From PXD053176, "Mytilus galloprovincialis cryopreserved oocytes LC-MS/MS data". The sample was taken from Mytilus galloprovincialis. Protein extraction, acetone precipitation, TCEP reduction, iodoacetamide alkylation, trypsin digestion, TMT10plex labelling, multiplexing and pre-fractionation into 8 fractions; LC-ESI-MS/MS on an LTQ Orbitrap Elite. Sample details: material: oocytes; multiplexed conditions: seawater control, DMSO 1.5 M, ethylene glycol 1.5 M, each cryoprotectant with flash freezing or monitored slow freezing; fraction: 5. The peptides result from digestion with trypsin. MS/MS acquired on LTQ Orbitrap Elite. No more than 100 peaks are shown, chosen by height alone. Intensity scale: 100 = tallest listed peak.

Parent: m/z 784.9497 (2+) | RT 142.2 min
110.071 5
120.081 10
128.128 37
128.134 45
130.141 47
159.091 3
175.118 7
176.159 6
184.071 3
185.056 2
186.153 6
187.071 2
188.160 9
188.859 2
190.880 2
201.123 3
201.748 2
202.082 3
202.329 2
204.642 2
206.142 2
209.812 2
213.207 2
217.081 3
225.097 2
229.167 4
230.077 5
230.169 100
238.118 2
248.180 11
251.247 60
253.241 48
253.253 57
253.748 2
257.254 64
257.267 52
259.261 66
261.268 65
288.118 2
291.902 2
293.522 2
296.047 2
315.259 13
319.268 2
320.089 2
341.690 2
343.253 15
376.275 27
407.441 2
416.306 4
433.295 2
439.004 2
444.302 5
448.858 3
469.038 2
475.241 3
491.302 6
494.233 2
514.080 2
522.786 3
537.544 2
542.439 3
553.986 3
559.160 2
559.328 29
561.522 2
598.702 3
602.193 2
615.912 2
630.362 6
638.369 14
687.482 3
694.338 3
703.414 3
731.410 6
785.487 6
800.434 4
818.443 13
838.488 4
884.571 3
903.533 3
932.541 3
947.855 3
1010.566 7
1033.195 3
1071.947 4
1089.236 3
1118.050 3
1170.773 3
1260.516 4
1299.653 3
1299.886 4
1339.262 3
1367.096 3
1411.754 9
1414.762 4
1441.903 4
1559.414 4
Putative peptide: [TMT6plex]-LTDATSIFDK[TMT6plex]
Probability: 99%
Other possibilities: none
Modifications: a TMT 6/10/11-plex tag on the N-terminus and a TMT 6/10/11-plex tag on K10
Molecular formula: C65[13C]8H119N13[15N]2O22
Calculated monoisotopic mass: 1567.8863 Da
Precursor error: -0.9 ppm
Share of listed intensity explained: 38%
Residues the ladder does not order: none
Annotated peaks:
  120.081 F immonium
  128.128 reporter ion
  128.134 reporter ion
  130.141 reporter ion
  230.169 intact tag
  315.259 a1
  343.253 b1
  376.275 y1
  416.306 a2
  444.302 b2
  491.302 y2
  559.328 b3
  630.362 b4
  638.369 y3
  703.414 a5
  731.410 b5
  800.434 b6-18
  818.443 b6
  838.488 y5
  1010.566 y7